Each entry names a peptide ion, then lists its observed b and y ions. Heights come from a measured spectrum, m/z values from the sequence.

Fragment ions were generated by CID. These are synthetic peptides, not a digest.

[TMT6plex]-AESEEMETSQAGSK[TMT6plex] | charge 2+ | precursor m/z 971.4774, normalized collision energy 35
mz 907.5046, abundance 100, annotation y7
mz 1035.4502, abundance 83, annotation b7
mz 775.3671, abundance 77, annotation b5
mz 1036.5472, abundance 71, annotation y8
mz 1167.5876, abundance 60, annotation y9
mz 591.3663, abundance 54, annotation y4
mz 520.3292, abundance 52, annotation y3
mz 806.4570, abundance 50, annotation y6
mz 906.4076, abundance 48, annotation b6
mz 646.3245, abundance 44, annotation b4
mz 1136.4979, abundance 42, annotation b8
mz 1296.6302, abundance 35, annotation y10
mz 1512.7050, abundance 35, annotation y12
mz 430.2499, abundance 34, annotation b2
mz 1351.5885, abundance 33, annotation b10
mz 1422.6256, abundance 33, annotation b11
mz 376.2757, abundance 24, annotation y1
mz 517.2819, abundance 19, annotation b3
mz 463.3078, abundance 15, annotation y2
mz 719.4249, abundance 15, annotation y5
mz 1223.5299, abundance 15, annotation b9
mz 1566.6791, abundance 13, annotation b13
mz 1641.7476, abundance 13, annotation y13
mz 301.2073, abundance 11, annotation b1
mz 1425.6729, abundance 11, annotation y11
mz 1479.6471, abundance 11, annotation b12
mz 756.8561, abundance 3, annotation y12^2+
mz 518.7772, abundance 2, annotation y8^2+
mz 648.8188, abundance 2, annotation y10^2+

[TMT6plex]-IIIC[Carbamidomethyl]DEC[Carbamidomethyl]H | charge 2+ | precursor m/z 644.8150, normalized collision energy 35
mz 844.4800, abundance 100, annotation b5
mz 1133.5532, abundance 100, annotation b7
mz 973.5226, abundance 80, annotation b6
mz 569.4224, abundance 35, annotation b3
mz 316.1074, abundance 33, annotation y2
mz 946.3757, abundance 29, annotation y7
mz 343.2543, abundance 28, annotation b1
mz 445.1500, abundance 27, annotation y3
mz 456.3383, abundance 27, annotation b2
mz 729.4531, abundance 17, annotation b4
mz 720.2076, abundance 13, annotation y5
mz 833.2916, abundance 13, annotation y6
mz 473.6915, abundance 11, annotation y7^2+
mz 560.1769, abundance 10, annotation y4
mz 417.1495, abundance 1, annotation y6^2+

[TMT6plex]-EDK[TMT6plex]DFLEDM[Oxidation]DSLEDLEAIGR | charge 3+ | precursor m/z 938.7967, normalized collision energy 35
mz 902.4578, abundance 100, annotation y8
mz 474.2397, abundance 41, annotation b2
mz 725.8770, abundance 38, annotation b8^2+
mz 856.9081, abundance 24, annotation b10^2+
mz 658.3882, abundance 21, annotation y6
mz 1102.5739, abundance 18, annotation y10
mz 946.5246, abundance 12, annotation b4
mz 1079.0010, abundance 12, annotation b14^2+
mz 603.8422, abundance 9, annotation b6^2+
mz 668.3635, abundance 9, annotation b7^2+
mz 773.4152, abundance 9, annotation y7
mz 900.4241, abundance 9, annotation b11^2+
mz 1171.0752, abundance 9, annotation y18^2+
mz 1320.6356, abundance 9, annotation b19^2+
mz 1364.6362, abundance 9, annotation y12
mz 416.2616, abundance 6, annotation y4
mz 545.3042, abundance 6, annotation y5
mz 861.3986, abundance 6, annotation y15^2+
mz 1021.4874, abundance 6, annotation b13^2+
mz 1135.5430, abundance 6, annotation b15^2+
mz 1200.0642, abundance 6, annotation b16^2+
mz 1235.5828, abundance 6, annotation b17^2+
mz 1292.1249, abundance 6, annotation b18^2+
mz 547.3001, abundance 3, annotation b5^2+
mz 740.3352, abundance 3, annotation y13^2+
mz 799.3947, abundance 3, annotation b9^2+
mz 804.8565, abundance 3, annotation y14^2+
mz 831.4976, abundance 3, annotation b3
mz 1015.5419, abundance 3, annotation y9
mz 1217.6008, abundance 3, annotation y11
mz 1479.6632, abundance 3, annotation y13
mz 1721.7898, abundance 3, annotation y15
mz 1868.8583, abundance 3, annotation y16

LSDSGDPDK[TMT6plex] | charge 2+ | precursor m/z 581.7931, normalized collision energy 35
mz 588.3555, abundance 100, annotation y3
mz 376.2757, abundance 39, annotation y1
mz 575.2308, abundance 24, annotation b6
mz 703.3824, abundance 14, annotation y4
mz 760.4039, abundance 14, annotation y5
mz 481.7350, abundance 12, annotation y7^2+
mz 525.2510, abundance 8, annotation y8^2+
mz 847.4359, abundance 8, annotation y6
mz 460.2038, abundance 7, annotation b5
mz 403.1823, abundance 6, annotation b4
mz 787.3104, abundance 5, annotation b8
mz 424.2216, abundance 4, annotation y6^2+
mz 491.3027, abundance 4, annotation y2
mz 316.1503, abundance 3, annotation b3
mz 962.4628, abundance 3, annotation y7

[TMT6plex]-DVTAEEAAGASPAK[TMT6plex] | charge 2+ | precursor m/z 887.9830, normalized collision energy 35
mz 544.3656, abundance 100, annotation y3
mz 759.4562, abundance 84, annotation y6
mz 1016.5098, abundance 76, annotation b8
mz 631.3976, abundance 74, annotation y4
mz 945.4727, abundance 74, annotation b7
mz 745.3929, abundance 60, annotation b5
mz 1231.6003, abundance 59, annotation b11
mz 830.4933, abundance 57, annotation y7
mz 1144.5684, abundance 57, annotation b10
mz 545.3132, abundance 45, annotation b3
mz 901.5305, abundance 43, annotation y8
mz 1073.5312, abundance 40, annotation b9
mz 1030.5730, abundance 37, annotation y9
mz 376.2757, abundance 35, annotation y1
mz 345.1971, abundance 29, annotation b1
mz 616.3503, abundance 28, annotation b4
mz 1331.7004, abundance 25, annotation y12
mz 1159.6156, abundance 24, annotation y10
mz 1230.6527, abundance 24, annotation y11
mz 444.2656, abundance 22, annotation b2
mz 702.4348, abundance 22, annotation y5
mz 1430.7688, abundance 13, annotation y13
mz 1399.6903, abundance 9, annotation b13
mz 447.3128, abundance 6, annotation y2
mz 615.8300, abundance 1, annotation y11^2+

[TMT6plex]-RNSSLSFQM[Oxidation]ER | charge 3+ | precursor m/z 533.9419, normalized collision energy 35
mz 507.2397, abundance 100, annotation y8^2+
mz 575.3143, abundance 67, annotation b8^2+
mz 713.3533, abundance 67, annotation b10^2+
mz 648.8320, abundance 33, annotation b9^2+

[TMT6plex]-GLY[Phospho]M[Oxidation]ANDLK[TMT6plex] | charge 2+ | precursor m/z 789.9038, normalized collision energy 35
mz 489.3598, abundance 100, annotation y2
mz 718.4297, abundance 68, annotation y4
mz 1090.4478, abundance 62, annotation b7
mz 376.2757, abundance 18, annotation y1
mz 1203.5319, abundance 14, annotation b8
mz 643.3054, abundance 8, annotation b3
mz 604.3867, abundance 7, annotation y3
mz 400.2757, abundance 6, annotation b2
mz 975.4208, abundance 5, annotation b6
mz 287.1917, abundance 4, annotation b1
mz 861.3779, abundance 4, annotation b5
mz 1179.5319, abundance 4, annotation y7
mz 936.5022, abundance 3, annotation y6
mz 1292.6160, abundance 2, annotation y8

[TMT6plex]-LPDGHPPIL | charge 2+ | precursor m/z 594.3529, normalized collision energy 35
mz 439.2915, abundance 100, annotation y4
mz 749.4144, abundance 90, annotation b5
mz 440.3070, abundance 29, annotation b2
mz 555.3340, abundance 23, annotation b3
mz 528.8056, abundance 22, annotation b8^2+
mz 633.3719, abundance 11, annotation y6
mz 375.2108, abundance 10, annotation b5^2+
mz 343.2543, abundance 9, annotation b1
mz 342.2387, abundance 6, annotation y3
mz 612.3555, abundance 5, annotation b4
mz 845.4516, abundance 5, annotation y8
mz 846.4671, abundance 5, annotation b6
mz 423.7372, abundance 4, annotation b6^2+
mz 472.2636, abundance 3, annotation b7^2+
mz 576.3504, abundance 2, annotation y5
mz 748.3988, abundance 1, annotation y7

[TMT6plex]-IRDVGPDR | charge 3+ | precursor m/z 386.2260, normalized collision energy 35
mz 491.7796, abundance 100, annotation b7^2+
mz 307.6948, abundance 88, annotation b3^2+
mz 175.1190, abundance 31, annotation y1
mz 444.2201, abundance 14, annotation y4
mz 543.2885, abundance 11, annotation y5
mz 272.1479, abundance 10, annotation y5^2+
mz 250.1813, abundance 6, annotation b2^2+
mz 290.1459, abundance 6, annotation y2
mz 343.2543, abundance 6, annotation b1
mz 357.2290, abundance 6, annotation b4^2+
mz 329.6614, abundance 4, annotation y6^2+
mz 222.6137, abundance 3, annotation y4^2+
mz 499.3554, abundance 3, annotation b2
mz 194.1030, abundance 2, annotation y3^2+
mz 434.2661, abundance 2, annotation b6^2+
mz 658.3155, abundance 2, annotation y6
mz 407.7119, abundance 1, annotation y7^2+
mz 614.3823, abundance 1, annotation b3

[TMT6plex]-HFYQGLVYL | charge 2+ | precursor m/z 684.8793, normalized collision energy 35
mz 537.8004, abundance 100, annotation b7^2+
mz 488.2661, abundance 57, annotation b6^2+
mz 619.3320, abundance 54, annotation b8^2+
mz 1074.5934, abundance 31, annotation b7
mz 431.7241, abundance 18, annotation b5^2+
mz 975.5250, abundance 14, annotation b6
mz 295.1652, abundance 12, annotation y2
mz 805.4194, abundance 4, annotation b4
mz 514.2975, abundance 3, annotation b2
mz 862.4409, abundance 3, annotation b5
mz 394.2336, abundance 2, annotation y3
mz 403.2133, abundance 2, annotation b4^2+
mz 564.3392, abundance 2, annotation y5
mz 677.3608, abundance 2, annotation b3
mz 692.3978, abundance 1, annotation y6

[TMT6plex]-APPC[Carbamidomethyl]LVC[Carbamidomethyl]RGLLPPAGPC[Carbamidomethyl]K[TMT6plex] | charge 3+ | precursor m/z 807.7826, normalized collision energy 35
mz 1061.0703, abundance 100, annotation y17^2+
mz 733.9123, abundance 47, annotation b11^2+
mz 955.5233, abundance 43, annotation y7
mz 478.2653, abundance 29, annotation y7^2+
mz 376.2757, abundance 20, annotation y1
mz 768.4276, abundance 17, annotation b5
mz 301.2073, abundance 15, annotation b1
mz 867.4960, abundance 15, annotation b6
mz 677.3703, abundance 14, annotation b10^2+
mz 690.3806, abundance 14, annotation y4
mz 777.9260, abundance 14, annotation y12^2+
mz 592.3175, abundance 13, annotation b8^2+
mz 858.4705, abundance 13, annotation y6
mz 894.9944, abundance 12, annotation b15^2+
mz 633.3591, abundance 11, annotation y3
mz 761.4177, abundance 11, annotation y5
mz 1012.5439, abundance 11, annotation y16^2+
mz 782.4387, abundance 10, annotation b12^2+
mz 1238.7129, abundance 10, annotation y10
mz 1466.8174, abundance 10, annotation b11
mz 1023.5361, abundance 8, annotation b17^2+
mz 536.3064, abundance 7, annotation y2
mz 620.8282, abundance 7, annotation b9^2+
mz 866.4836, abundance 7, annotation b14^2+
mz 964.0175, abundance 7, annotation y15^2+
mz 429.7389, abundance 6, annotation y6^2+
mz 1068.6073, abundance 6, annotation y8
mz 317.1832, abundance 5, annotation y3^2+
mz 619.8600, abundance 5, annotation y10^2+
mz 655.3435, abundance 5, annotation b4
mz 884.0022, abundance 5, annotation y14^2+
mz 830.9651, abundance 4, annotation b13^2+
mz 345.6939, abundance 3, annotation y4^2+
mz 591.3493, abundance 3, annotation y9^2+
mz 827.4601, abundance 3, annotation y13^2+
mz 534.8073, abundance 2, annotation y8^2+
mz 943.5208, abundance 2, annotation b16^2+
mz 1027.5266, abundance 2, annotation b7
mz 1183.6277, abundance 2, annotation b8
mz 1240.6492, abundance 2, annotation b9
mz 1353.7333, abundance 2, annotation b10